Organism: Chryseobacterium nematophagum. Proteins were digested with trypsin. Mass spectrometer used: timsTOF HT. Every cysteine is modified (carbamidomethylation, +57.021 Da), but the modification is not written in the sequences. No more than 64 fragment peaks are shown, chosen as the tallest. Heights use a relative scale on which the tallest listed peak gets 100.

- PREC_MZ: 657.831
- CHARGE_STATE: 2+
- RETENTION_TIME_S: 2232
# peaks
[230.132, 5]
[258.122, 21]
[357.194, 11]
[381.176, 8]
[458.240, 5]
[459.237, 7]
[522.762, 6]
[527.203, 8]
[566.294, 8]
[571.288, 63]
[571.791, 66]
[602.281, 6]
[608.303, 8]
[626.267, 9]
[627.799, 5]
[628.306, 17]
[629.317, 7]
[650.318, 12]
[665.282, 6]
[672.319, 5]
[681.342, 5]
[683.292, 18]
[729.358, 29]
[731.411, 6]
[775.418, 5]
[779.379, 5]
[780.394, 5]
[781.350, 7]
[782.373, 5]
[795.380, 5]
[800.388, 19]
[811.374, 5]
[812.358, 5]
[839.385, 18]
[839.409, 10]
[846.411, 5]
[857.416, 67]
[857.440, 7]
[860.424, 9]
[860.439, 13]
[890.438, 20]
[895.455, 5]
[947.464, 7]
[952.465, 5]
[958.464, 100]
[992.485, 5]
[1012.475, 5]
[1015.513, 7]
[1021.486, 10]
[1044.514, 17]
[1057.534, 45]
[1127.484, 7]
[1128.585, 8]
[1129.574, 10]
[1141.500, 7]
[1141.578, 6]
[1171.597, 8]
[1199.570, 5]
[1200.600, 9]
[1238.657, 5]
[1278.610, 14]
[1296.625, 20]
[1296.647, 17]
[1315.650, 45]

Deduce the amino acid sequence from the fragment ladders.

Precursor neutral mass is 1313.647 Da (m/z 657.831, charge state 2+).

y ions read from the C-terminal end; the starting point is water plus a proton (19.018):
y 571.288: +552.270 = a stretch that the mass alone does not identify
y 628.306: +57.018 = G
y 729.358: +101.052 = T
y 800.388: +71.030 = A
y 857.416: +57.028 = G
y 958.464: +101.048 = T
y 1057.534: +99.070 = V
y 1128.585: +71.051 = A
The last y ion falls 186.07 short of MH+, which corresponds to W

b ladder as read from the N-terminus, with a proton (1.007) as the base:
b2 258.122: +257.115 = a gap consistent with A + W, or E + Q
b3 357.194: +99.072 = V
b4 458.240: +101.046 = T
b 1021.486: +563.246 = a stretch that the mass alone does not identify
From the end of the b ladder to the whole peptide (MH+, less water): 275.16 = a gap consistent with F + K

b 1021.486 plus y 571.288 differs from the neutral mass plus two protons by 277.11 = a gap consistent with N + Y

These singly charged ions give only part of the sequence: WAVTGATG(277.11 Da)(275.16 Da).

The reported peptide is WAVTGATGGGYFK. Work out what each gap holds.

277.11 = GGY (calculated 277.106)
275.16 = FK (calculated 275.163)
Total: 1313.640 Da calculated, 1313.647 Da from the precursor.

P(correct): 0.99
Peaks accounted for: 230.13 [a2]; 258.12 [b2]; 357.19 [b3]; 458.24 [b4]; 571.29 [y5]; 628.31 [y6]; 729.36 [y7]; 782.37 [y8-H2O]; 800.39 [y8]; 839.41 [y9-H2O]; 857.42 [y9]; 958.46 [y10]; 1021.49 [b11]; 1057.53 [y11]; 1128.59 [y12]